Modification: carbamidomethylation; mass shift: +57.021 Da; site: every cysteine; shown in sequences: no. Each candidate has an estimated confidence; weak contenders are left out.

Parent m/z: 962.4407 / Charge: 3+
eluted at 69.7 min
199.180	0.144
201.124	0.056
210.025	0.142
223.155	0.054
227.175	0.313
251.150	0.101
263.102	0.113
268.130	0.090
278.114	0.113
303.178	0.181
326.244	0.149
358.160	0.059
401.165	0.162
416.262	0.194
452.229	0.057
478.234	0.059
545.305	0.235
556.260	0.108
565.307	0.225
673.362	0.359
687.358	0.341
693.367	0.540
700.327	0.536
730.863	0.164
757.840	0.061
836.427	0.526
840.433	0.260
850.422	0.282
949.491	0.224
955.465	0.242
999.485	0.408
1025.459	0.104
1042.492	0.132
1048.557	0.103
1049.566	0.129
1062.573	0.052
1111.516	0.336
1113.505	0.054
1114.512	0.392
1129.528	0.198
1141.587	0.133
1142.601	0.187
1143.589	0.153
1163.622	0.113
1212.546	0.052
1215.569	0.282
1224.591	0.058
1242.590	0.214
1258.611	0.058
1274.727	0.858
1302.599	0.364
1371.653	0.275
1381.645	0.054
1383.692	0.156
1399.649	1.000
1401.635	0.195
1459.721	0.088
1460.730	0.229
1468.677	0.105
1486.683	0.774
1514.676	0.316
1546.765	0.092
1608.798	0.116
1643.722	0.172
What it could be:
* HISNLQFN[+0.9840]SSLEDPSTDYYQELQR 99%
Mods: deamidation on N8; Source protein: Mucin-1 (MUC1, P15941); Neutral mass: 2884.300 Da
Fragment assignments: y2 303.178 | y3 416.262 | y4 545.305 | y5 673.362 | y6 836.427 | y7 999.485 | y8 1114.512 | y9 1215.569 | y10 1302.599 | y11 1399.649 | y11(2+) 700.327 | y12 1514.676 | y12(2+) 757.840 | y13 1643.722 | b2 251.150 | b4 452.229 | b5 565.307 | b6 693.367 | b7 840.433 | b8 955.465 | b8(2+) 478.234 | b9 1042.492 | b10 1129.528 | b12 1371.653 | b13 1486.683 | b18(2+) 1025.459 | y11-H2O 1381.645 | b10-H2O 1111.516 | b10-H2O(2+) 556.260 | b11-H2O 1224.591 | b13-H2O 1468.677 | a2 223.155 | int. IS 201.124 | int. FN[+0.9840] 263.102 | int. LED 358.160 | int. DPST 401.165

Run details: The sample comes from Homo sapiens. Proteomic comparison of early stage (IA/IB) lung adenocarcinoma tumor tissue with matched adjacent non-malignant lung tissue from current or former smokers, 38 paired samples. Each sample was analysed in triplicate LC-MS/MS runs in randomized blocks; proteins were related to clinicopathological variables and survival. Sample details: material: lung tissue; clinical group: lung adenocarcinoma tumor; method: nanoLC-MS/MS, Q Exactive Plus, data-dependent, label-free. MS2 fragmentation method: HCD.